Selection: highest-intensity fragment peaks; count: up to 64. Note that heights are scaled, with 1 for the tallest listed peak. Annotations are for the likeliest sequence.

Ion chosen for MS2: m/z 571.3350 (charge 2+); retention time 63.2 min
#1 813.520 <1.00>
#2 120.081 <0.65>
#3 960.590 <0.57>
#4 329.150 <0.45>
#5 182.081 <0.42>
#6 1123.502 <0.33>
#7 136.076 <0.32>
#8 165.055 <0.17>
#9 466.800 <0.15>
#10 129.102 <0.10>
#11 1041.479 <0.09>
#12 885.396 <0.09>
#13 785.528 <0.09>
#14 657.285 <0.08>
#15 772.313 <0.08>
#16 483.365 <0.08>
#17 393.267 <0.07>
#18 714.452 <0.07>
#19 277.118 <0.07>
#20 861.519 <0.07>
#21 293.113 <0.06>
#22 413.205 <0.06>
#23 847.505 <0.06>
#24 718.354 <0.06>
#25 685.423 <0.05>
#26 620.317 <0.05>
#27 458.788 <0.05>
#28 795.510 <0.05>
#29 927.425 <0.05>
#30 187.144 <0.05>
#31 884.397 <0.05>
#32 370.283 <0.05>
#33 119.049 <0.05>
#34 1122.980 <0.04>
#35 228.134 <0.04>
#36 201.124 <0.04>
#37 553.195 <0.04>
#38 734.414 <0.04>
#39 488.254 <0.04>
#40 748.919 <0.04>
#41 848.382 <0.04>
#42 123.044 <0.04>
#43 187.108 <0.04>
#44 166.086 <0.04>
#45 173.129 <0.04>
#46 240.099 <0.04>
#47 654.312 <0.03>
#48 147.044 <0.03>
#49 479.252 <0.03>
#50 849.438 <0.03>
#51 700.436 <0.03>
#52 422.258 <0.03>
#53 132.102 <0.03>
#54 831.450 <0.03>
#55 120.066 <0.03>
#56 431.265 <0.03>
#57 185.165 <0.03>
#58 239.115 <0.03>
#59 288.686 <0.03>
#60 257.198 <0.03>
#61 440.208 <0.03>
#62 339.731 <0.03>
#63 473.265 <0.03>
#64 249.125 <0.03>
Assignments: b8+ at 813.520; immonium F at 120.081; b9+ at 960.590; y2+ at 329.150; y1+ at 182.081; immonium Y at 136.076; a8+ at 785.528; b4+ at 483.365; b7+ at 714.452; b8-H2O+ at 795.510; b3+ at 370.283; internal LS at 201.124; internal LS-CO at 173.129; b2+ at 257.198
Peptide matches:
* KKILSSGVFY (confident, 99%)
Calculated mass: 1140.6543 Da
Mass error: +1.0 ppm
Backbone bonds with an ion: 6 of 9
Protein: Synaptojanin-2 (SYNJ2, O15056)
Stretches of unproven order: S5-G7

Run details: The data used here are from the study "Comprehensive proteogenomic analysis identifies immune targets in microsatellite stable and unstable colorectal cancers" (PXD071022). The sample under study is from Homo sapiens. Conditions of this sample: material: primary tumor tissue (colon); clinical group: colorectal adenocarcinoma; extract: HLA class I peptides (W6/32 immunoprecipitation). Data were acquired on peptides that had not been treated with a protease. Data were collected on Orbitrap Ascend.